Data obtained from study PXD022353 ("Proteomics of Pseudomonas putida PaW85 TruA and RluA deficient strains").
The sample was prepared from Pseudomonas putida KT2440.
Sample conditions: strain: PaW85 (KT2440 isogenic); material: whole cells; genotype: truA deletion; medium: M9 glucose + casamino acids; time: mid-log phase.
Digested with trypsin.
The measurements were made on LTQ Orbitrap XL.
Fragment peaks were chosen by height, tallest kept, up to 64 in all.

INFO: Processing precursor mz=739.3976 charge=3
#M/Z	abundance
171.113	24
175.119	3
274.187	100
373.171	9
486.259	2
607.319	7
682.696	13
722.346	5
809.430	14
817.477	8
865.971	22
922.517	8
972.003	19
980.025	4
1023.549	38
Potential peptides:
1. GISDIIKRPGMINVDFADVR [0.90]
Mods: none
Elemental formula: C97H162N28O29S
Monoisotopic mass: 2215.1783 Da
Precursor error: -3.3 ppm
Explained intensity: 97%
Backbone bonds with an ion: 9 of 19
From protein: Cell division protein FtsZ (ftsZ, Q59692)
Residues: 196-215
Order not fixed by the main ion series: G1-I2, K7-V14, F16-D18
What each peak is: 274.187 [y2], 1023.549 [y18 2+], 171.113 [b2], 865.971 [y15 2+], 972.003 [b18 2+], 809.430 [y14 2+], 682.696 [y18 3+], 373.171 [b4], 922.517 [y16 2+], 607.319 [y5], 722.346 [y6], 980.025 [y17 2+], 175.119 [y1], 486.259 [b5]